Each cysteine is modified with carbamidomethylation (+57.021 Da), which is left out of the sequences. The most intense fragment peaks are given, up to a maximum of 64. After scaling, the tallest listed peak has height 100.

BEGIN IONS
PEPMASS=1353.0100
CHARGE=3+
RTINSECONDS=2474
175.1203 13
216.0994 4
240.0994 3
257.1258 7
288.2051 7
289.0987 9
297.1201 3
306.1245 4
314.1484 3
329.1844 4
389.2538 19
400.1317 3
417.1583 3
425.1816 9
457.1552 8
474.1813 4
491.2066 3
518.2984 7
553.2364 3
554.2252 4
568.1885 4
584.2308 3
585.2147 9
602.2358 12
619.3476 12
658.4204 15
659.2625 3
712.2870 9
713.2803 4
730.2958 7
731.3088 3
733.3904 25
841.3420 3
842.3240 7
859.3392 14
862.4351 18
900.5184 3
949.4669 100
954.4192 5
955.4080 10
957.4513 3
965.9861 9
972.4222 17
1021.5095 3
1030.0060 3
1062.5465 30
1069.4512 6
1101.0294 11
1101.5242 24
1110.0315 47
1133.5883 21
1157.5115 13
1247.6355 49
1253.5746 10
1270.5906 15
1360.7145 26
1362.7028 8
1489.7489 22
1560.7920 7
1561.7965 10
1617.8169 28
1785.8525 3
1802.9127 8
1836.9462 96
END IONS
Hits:
#1 [+42.0106]-HLVFENSVEDILSKKGCQQGQGAEINAISENTETLR (near certain)
PTMs: acetylation on the N-terminus
Elemental formula: C171H278N50O62S
Calculated monoisotopic mass: 4055.9858 Da
Backbone bonds with an ion: 19 of 35
Taxon: Homo sapiens
Measured neutral mass: 4056.008 Da
Peaks accounted for: 949.4669 [y8] | 1247.6355 [y11] | 1110.0315 [y20++] | 1062.5465 [y9] | 1617.8169 [y15] | 1360.7145 [y12] | 733.3904 [y6] | 1101.5242 [y20-NH3++] | 1489.7489 [y13] | 1133.5883 [y10] | 389.2538 [y3] | 862.4351 [y7] | 175.1203 [y1] | 619.3476 [y5] | 1101.0294 [y20-H2O++] | 1561.7965 [y14 isotope] | 965.9861 [y18++] | 289.0987 [int. CQ] | 1802.9127 [y17] | 518.2984 [y4] | 288.2051 [y2] | 1560.7920 [y14] | 257.1258 [int. QQ] | 216.0994 [int. NT] | 474.1813 [int. GCQQ] | 417.1583 [int. CQQ] | 314.1484 [int. QQG] | 1030.0060 [y19++] | 1021.5095 [y19-NH3++]

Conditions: The sample was sourced from Homo sapiens. The method of fragmentation was HCD.